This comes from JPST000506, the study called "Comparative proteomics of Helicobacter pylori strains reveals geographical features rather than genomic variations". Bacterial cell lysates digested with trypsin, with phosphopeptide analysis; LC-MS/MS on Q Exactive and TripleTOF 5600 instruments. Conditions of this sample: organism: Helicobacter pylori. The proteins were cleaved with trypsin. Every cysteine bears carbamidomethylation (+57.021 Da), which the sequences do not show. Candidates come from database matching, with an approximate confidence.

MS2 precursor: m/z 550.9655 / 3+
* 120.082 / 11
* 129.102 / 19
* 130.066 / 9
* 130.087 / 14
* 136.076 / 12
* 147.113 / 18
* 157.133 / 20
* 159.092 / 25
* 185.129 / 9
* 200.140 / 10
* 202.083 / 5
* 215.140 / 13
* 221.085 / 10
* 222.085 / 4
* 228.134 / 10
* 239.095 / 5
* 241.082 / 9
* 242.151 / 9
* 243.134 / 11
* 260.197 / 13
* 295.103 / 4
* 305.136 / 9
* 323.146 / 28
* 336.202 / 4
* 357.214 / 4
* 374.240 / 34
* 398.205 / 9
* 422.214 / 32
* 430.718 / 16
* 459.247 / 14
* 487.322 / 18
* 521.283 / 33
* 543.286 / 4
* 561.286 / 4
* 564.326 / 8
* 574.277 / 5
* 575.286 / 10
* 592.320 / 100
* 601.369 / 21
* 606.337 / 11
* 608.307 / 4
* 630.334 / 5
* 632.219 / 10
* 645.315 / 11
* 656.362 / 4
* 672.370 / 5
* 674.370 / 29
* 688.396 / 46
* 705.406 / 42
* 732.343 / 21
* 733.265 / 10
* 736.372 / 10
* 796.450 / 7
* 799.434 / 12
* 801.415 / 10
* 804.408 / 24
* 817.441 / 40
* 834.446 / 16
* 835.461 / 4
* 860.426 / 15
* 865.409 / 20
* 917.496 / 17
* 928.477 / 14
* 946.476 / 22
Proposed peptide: NAHVVALEESNINLK (prob. 0.99)
Modifications: none
Molecular formula: C71H119N21O24
Precursor mass error: +0.6 ppm
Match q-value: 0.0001
Species: Helicobacter pylori
Measured neutral mass: 1649.875 Da
Order not shown by the fragments: N1-H3
Fragment assignments: y1-H2O 129.102; y1-NH3 130.087; y1 147.113; internal-AL-CO 157.133; internal-AL 185.129; internal-NI-CO 200.140; internal-SN 202.083; internal-LE-CO 215.140; internal-NI 228.134; internal-LE 243.134; y2 260.197; b3-H2O 305.136; b3 323.146; internal-HVV 336.202; y3-NH3 357.214; y3 374.240; b4 422.214; y4 487.322; b5 521.283; a6 564.326; b11-NH3²⁺ 574.277; b6 592.320; y5 601.369; y11-H2O²⁺ 606.337; y12-NH3²⁺ 656.362; y6 688.396; b7 705.406; y7-H2O 799.434; y7 817.441; b8 834.446; y8-H2O 928.477; y8 946.476